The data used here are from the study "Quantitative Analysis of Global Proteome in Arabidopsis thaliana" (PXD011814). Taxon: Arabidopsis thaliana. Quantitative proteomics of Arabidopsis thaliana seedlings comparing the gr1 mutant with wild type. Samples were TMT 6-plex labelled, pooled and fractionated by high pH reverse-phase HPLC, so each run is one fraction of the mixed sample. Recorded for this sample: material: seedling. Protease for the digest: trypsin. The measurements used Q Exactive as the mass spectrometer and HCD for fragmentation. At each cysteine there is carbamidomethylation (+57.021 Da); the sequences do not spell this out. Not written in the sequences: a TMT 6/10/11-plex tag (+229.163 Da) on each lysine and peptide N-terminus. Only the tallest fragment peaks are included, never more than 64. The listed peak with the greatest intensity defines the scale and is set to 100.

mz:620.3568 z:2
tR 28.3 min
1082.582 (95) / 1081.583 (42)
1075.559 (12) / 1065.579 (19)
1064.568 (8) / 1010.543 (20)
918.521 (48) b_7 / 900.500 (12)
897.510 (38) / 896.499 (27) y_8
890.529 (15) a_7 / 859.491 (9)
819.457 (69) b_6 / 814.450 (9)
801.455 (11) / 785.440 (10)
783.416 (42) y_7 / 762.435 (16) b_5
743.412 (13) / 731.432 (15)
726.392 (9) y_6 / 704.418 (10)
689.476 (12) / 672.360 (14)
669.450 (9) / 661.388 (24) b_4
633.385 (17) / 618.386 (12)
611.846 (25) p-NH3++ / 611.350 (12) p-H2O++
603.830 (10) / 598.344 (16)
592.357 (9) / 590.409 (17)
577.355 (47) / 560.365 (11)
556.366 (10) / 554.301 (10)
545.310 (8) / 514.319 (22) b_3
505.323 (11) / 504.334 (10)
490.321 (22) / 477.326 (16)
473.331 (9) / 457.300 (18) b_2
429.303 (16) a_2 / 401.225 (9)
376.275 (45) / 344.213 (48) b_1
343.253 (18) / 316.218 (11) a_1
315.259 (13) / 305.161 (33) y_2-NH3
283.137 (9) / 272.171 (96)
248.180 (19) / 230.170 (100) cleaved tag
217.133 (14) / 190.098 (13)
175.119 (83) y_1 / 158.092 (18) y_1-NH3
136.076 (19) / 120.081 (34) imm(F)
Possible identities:
  NIGFTGVFR (99%)
Modified residues: only the fixed ones
Molecular formula: C55[13C]4H91N14[15N]O14
Theoretical neutral mass: 1238.6974 Da
Error: +1.3 ppm
Intensity explained: 44%
Bond coverage: 8 of 8
Observed mass: 1238.699 Da
Residues whose order the peaks leave open: none